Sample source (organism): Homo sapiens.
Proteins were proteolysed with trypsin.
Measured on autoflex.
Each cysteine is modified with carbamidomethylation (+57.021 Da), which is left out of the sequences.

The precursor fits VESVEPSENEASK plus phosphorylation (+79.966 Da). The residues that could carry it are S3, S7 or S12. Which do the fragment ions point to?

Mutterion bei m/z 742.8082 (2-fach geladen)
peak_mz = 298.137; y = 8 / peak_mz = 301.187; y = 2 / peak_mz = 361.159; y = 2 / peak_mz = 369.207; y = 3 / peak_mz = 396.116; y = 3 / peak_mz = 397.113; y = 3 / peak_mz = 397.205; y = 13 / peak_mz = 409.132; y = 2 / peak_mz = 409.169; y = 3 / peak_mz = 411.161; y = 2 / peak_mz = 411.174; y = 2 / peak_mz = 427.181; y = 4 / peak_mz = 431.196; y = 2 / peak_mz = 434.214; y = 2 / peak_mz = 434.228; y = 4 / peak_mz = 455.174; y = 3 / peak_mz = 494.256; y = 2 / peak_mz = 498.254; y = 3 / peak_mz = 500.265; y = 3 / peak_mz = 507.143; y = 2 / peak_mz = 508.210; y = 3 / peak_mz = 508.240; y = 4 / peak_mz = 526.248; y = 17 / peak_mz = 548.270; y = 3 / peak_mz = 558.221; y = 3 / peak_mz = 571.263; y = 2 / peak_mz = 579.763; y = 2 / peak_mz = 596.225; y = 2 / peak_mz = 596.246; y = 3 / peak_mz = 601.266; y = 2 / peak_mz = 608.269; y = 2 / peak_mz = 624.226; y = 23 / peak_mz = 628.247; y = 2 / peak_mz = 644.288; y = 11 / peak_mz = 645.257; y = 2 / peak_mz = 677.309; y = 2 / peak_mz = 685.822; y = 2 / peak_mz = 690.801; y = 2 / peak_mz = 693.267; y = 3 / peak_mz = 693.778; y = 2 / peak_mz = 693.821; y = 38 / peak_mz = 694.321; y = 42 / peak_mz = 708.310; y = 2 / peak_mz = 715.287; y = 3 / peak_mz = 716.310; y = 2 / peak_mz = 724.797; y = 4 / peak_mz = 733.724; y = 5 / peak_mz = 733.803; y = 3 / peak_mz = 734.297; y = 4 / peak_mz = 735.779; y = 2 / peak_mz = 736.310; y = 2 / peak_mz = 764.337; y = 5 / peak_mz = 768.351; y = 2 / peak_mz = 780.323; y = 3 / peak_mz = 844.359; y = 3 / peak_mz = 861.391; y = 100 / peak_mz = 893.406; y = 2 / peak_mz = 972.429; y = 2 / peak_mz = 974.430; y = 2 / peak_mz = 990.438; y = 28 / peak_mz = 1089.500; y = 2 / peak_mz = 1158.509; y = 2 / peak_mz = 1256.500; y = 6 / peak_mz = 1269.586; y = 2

The answer is S3, corresponding to VES[Phospho]VEPSENEASK. Putting the modification on S3 matches b5 at 624.226, y8 at 861.391 and y9 at 990.438; putting it on S7 does not. The modification must be on S3, not on S12, to fit b5 at 624.226, y8 at 861.391 and y9 at 990.438.

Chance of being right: 0.99
Fragment ions:
861.391  y8
694.321  precursor-H3PO4^2+ isotope
693.821  precursor-H3PO4^2+
990.438  y9
624.226  b5
526.248  b5-H3PO4
397.205  b4-H3PO4
644.288  y12-H3PO4^2+
298.137  b3-H3PO4
1256.500  y11
764.337  y7
734.297  precursor-NH3^2+
434.228  y4
693.267  y12^2+
548.270  y5
396.116  b3
844.359  y8-NH3
733.803  precursor-H2O^2+
677.309  y6
1089.500  y10
431.196  y8^2+
579.763  y11-H3PO4^2+
1158.509  y11-H3PO4
972.429  y9-H2O